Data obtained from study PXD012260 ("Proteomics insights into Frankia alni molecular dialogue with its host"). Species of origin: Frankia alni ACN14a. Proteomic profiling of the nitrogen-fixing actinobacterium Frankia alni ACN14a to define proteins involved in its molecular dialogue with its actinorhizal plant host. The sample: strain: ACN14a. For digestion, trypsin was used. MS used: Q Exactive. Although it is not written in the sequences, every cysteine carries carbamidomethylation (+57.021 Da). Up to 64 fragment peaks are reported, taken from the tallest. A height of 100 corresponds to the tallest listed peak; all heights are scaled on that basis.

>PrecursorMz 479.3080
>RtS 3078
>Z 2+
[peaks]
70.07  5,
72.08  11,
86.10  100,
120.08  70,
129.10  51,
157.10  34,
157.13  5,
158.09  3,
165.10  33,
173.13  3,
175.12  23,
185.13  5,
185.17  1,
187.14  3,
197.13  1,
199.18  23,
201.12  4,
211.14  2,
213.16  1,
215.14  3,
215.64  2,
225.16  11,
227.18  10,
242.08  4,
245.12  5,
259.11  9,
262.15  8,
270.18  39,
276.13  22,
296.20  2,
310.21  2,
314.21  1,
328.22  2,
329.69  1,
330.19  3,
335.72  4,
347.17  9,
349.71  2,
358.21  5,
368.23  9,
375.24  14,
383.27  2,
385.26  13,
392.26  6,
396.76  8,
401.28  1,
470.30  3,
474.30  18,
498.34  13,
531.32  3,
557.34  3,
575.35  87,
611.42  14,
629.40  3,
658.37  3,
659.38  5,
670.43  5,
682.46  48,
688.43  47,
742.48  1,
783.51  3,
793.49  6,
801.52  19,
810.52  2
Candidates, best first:
- GVLLTVLSR (high)
PTMs: none
Chemical formula: C43H80N12O12
Calculated mass: 956.6019 Da
Precursor mass error: -0.4 ppm
Explained intensity: 63%
Bond coverage: 7 of 8
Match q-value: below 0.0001
From protein: Phosphate starvation-induced protein PhoH (FRAAL6202, Q0RCJ9)
Species: Frankia alni
Neutral mass: 956.601 Da
Stretches of unproven order: G1-V2
Fragment annotation:
- y1+, 175.12
- y2+, 262.15
- y3+, 375.24
- y4+, 474.30
- y5+, 575.35
- y6+, 688.43
- y7+, 801.52
- b2+, 157.10
- b3+, 270.18
- b4+, 383.27
- y1-NH3+, 158.09
- y2-NH3+, 245.12
- y3-NH3+, 358.21
- y5-H2O+, 557.34
- y6-H2O+, 670.43
- y6-H2O++, 335.72
- y7-H2O++, 392.26
- a2+, 129.10
- parent-H2O++, 470.30
- int TV-CO, 173.13
- int VL-CO, 185.17
- int LT-CO, 187.14
- int LT-H2O, 197.13
- int LL-CO, 199.18
- int TV, 201.12
- int VL, 213.16
- int LT, 215.14
- int LL, 227.18
- int LTV-H2O, 296.20
- int LLT-H2O, 310.21
- int LTV, 314.21
- int LLT, 328.22
- immonium V, 72.08
- immonium L/I, 86.10
Likely co-fragmented peptide: FQAILPLR [z=2] - b2+ 276.13, b3+ 347.17, y3+ 385.26, y4+ 498.34, y5+ 611.42, y6+ 682.46, y7+ 810.52